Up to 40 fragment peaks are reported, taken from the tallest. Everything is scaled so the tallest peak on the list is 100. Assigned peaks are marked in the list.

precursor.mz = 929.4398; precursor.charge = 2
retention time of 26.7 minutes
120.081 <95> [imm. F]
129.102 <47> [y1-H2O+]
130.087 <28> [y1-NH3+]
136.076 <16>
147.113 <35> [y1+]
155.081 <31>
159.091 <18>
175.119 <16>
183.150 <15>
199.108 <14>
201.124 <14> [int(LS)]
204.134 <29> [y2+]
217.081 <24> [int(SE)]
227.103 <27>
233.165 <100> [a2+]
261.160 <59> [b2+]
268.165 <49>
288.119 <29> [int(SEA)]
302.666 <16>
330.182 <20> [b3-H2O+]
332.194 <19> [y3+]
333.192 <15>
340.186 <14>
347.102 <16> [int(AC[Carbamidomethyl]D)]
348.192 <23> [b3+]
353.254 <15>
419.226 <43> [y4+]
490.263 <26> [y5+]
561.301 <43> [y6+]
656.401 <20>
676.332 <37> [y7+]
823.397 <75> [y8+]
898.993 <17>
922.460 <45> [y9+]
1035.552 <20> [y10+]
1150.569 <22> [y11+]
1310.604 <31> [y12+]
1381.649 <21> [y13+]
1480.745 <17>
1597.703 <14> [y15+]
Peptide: FLSEAC[Carbamidomethyl]DLVFDAASQGK (prob. 99%)
PTMs: carbamidomethylation on C6; Molecular formula: C81H124N20O28S; Mass error: +1.9 ppm; Explained intensity: 75%

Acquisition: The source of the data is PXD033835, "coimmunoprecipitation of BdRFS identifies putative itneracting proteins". The sample was taken from Brachypodium distachyon. Conditions of this sample: material: leaf; health: healthy; extract: co-immunoprecipitation eluate, in-gel trypsin digest. Protein digestion was performed with trypsin. The instrument was Q Exactive HF, and the fragmentation method was HCD.